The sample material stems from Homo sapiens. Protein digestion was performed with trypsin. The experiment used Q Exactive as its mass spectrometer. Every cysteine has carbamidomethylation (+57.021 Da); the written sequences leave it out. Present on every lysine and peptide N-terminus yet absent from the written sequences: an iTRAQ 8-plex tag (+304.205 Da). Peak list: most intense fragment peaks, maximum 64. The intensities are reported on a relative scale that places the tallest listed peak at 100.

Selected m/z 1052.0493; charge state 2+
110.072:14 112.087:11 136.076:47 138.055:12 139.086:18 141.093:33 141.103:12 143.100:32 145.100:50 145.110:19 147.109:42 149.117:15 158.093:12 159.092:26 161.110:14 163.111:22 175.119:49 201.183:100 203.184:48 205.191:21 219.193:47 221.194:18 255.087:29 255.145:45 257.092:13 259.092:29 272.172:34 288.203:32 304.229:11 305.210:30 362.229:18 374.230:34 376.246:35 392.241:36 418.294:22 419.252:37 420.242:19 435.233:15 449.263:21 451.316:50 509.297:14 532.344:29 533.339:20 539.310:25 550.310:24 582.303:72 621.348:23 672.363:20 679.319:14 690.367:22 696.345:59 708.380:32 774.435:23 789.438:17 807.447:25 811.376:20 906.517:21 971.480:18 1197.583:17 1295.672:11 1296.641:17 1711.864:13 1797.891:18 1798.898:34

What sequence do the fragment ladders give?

The 2+ precursor at m/z 1052.0493 corresponds to a neutral mass of 2102.084 Da.

Stepping through the y ions from the C-terminus, beginning from water plus a proton (19.018):
y1 175.119: +156.101 = R
y2 272.172: +97.053 = P
y3 435.233: +163.061 = Y
y4 582.303: +147.070 = F
y5 696.345: +114.042 = N
y6 811.376: +115.031 = possibly D
y 1197.583: +386.207 = an unresolved gap
y 1296.641: +99.058 = V
y 1711.864: +415.223 = an unresolved gap
Last y ion to whole peptide (MH+): 391.23 = S with the terminal +304.21

b ions: N-terminus first, starting mass one proton (1.007):
b1 392.241: +391.234 = S with the terminal +304.21
b2 449.263: +57.022 = G
b3 550.310: +101.047 = T
b4 621.348: +71.038 = A
b5 708.380: +87.032 = S
b6 807.447: +99.067 = V
b7 906.517: +99.070 = V

Sequence with mass gaps: SGTASVV[386.207 Da][115.031 Da]NFYPR.

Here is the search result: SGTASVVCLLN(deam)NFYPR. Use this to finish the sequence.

The gap of 386.207 is C(cam)LL, calculated 386.199.
The gap of 115.031 is N(deam), calculated 115.027.
Its calculated mass is 2102.077 Da, and the precursor gives 2102.084.

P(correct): 95%
Interpreted peaks:
112.09 → immonium R-NH3
136.08 → immonium Y
158.09 → y1-NH3
175.12 → y1
255.15 → y2-NH3
272.17 → y2
305.21 → whole tag
392.24 → b1
435.23 → y3
449.26 → b2
550.31 → b3
582.30 → y4
621.35 → b4
679.32 → y5-NH3
690.37 → b5-H2O
696.35 → y5
708.38 → b5
789.44 → b6-H2O
807.45 → b6
811.38 → y6
906.52 → b7
1197.58 → y9
1296.64 → y10
1711.86 → y15